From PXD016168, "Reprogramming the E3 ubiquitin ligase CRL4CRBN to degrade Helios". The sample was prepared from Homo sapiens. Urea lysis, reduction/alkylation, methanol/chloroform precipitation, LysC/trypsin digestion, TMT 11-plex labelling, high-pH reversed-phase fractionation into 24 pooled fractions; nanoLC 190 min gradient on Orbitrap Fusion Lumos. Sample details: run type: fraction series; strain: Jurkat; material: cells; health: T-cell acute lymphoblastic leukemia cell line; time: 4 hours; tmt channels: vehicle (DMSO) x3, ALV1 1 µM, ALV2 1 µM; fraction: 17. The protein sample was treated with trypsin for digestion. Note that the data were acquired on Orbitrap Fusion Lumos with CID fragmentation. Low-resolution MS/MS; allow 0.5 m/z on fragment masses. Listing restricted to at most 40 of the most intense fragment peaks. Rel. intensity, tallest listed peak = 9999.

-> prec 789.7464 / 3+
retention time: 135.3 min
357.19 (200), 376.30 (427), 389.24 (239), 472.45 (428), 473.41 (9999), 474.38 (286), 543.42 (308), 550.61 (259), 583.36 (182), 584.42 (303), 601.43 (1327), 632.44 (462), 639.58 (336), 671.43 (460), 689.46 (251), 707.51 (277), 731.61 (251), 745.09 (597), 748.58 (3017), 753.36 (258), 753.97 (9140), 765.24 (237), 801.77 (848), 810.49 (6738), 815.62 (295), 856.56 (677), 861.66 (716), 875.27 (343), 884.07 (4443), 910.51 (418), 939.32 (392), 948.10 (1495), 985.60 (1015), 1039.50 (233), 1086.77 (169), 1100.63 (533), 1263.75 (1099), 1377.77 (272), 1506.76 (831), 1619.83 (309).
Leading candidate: (+229.16)-AEIQNAEDYNEIFQPK(+229.16)
Reliability: 0.99
Mods: a TMT 6/10/11-plex tag on the N-terminus and a TMT 6/10/11-plex tag on K16
Bonds covered: 12 of 15
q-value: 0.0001
From protein: Katanin p80 WD40 repeat-containing subunit B1 (KATNB1, Q9BVA0)
Position in protein: 374-389
Stretches of unproven order: A1-I3, N5-A6
Peak annotations:
y(2)	473.41
b(11)++	753.97
b(12)++	810.49
b(13)++	884.07
y(4)	748.58
b(14)++	948.10
y(3)	601.43
b(9)	1263.75
b(7)	985.60
b(12)-H2O++	801.77
b(11)	1506.76
y(5)	861.66
b(6)	856.56
b(11)-H2O++	745.09
b(8)	1100.63
b(9)++	632.44
b(4)	671.43
y(1)	376.30
b(12)	1619.83
b(3)	543.42
y(3)-NH3	584.42
y(2) isotope	474.38
b(10)	1377.77
b(10)++	689.46
y(3)-H2O	583.36
y(7)-H2O	1086.77